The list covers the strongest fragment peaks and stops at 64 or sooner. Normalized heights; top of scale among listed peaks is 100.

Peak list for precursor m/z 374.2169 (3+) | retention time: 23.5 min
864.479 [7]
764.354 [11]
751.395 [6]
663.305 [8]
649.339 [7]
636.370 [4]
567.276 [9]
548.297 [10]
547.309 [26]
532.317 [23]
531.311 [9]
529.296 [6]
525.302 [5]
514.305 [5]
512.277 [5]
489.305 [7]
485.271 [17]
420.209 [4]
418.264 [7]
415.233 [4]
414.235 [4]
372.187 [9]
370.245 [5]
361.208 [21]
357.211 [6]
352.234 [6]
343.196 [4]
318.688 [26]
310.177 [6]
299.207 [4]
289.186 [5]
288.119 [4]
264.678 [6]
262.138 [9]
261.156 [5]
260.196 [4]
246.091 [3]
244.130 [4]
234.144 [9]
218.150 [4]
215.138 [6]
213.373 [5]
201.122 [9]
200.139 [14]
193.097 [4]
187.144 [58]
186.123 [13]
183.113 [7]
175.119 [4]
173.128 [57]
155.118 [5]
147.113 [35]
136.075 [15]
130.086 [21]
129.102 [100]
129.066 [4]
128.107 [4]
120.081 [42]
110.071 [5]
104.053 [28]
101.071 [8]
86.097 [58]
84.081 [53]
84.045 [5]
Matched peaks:
  129.102 y_1-H2O
  86.097 imm(L/I)
  84.081 imm(K-NH3)
  120.081 b_3-H2O++
  147.113 y_1
  318.688 y_5++
  130.086 y_1-NH3
  361.208 y_3
  485.271 b_5
  262.138 y_2
  101.071 a_2
  489.305 y_4
  864.479 y_7
  357.211 int KID
  352.234 b_4-H2O
  310.177 y_5-NH3++
  751.395 y_6
  525.302 y_9++
  370.245 b_4
  129.066 b_2
  414.235 int GKID
  636.370 y_5
  343.196 y_3-H2O
  244.130 y_2-H2O
  299.207 int GKI
Match: AGKIDFKVDK, probability 0.99
Formula: C51H85N13O15; Precursor mass error: +0.1 ppm; Share of listed intensity explained: 52%; Cleavages seen: 9 of 9; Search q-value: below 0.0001; Measured neutral mass: 1119.629 Da; Residues whose order the peaks leave open: none

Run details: Biological source: Maribacter sp. MAR_2009_72. The sample: strain: MAR_2009_72 (DSM 29384); material: cells; medium: HaHa_100V with 0.3 g/L casamino acids; treatment: galactose; dose: 2 g/L; time: harvest at OD600 0.25. enzyme=trypsin. Mass spectrometer: Q Exactive HF. Fragmentation method: HCD.